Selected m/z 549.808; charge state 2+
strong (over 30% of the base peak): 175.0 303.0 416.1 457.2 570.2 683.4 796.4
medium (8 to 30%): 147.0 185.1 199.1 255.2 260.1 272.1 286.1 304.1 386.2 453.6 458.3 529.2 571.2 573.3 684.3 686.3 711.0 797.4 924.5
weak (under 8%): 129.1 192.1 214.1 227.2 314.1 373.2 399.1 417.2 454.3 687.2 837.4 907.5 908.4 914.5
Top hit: [Carbamyl]-MQILLANPR, probability 90%
Matched intensity: 80% | Cleavages seen: 6 of 8 | Neutral mass: 1097.601 Da
Peak assignments: 147.0 is a1, 175.0 is b1 or y1, 255.2 is y2-NH3, 272.1 is y2, 286.1 is b2-NH3 or y5^2, 303.0 is b2, 386.2 is y3, 399.1 is b3-NH3, 416.1 is b3, 417.2 is b3 M+1, 457.2 is y4, 458.3 is y4 M+1, 529.2 is b4, 570.2 is y5, 571.2 is y5 M+1, 683.4 is y6, 684.3 is y6 M+1, 796.4 is y7, 797.4 is y7 M+1, 924.5 is b8 or y8

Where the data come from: Protein digestion was performed with trypsin. Fragment spectra were generated by HCD and measured on Orbitrap Fusion. MS2 resolution: low (0.5 m/z tolerance).